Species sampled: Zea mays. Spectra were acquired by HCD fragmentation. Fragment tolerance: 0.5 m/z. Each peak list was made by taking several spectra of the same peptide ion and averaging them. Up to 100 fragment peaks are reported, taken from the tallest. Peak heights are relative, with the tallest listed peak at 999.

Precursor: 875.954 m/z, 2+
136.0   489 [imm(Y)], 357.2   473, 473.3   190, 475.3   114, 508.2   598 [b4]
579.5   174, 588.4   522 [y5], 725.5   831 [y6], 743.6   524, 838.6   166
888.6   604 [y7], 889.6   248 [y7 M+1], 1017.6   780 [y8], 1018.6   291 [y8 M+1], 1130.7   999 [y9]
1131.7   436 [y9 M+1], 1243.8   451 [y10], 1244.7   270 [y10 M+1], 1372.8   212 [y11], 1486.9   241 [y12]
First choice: TYNELLEYHTVLQK
Certainty: 99%
Lower-ranked matches: none
Elemental formula: C80H123N19O25 | Calculated mass: 1749.8938 Da | Order taken from the database: T1-Y2, T10-K14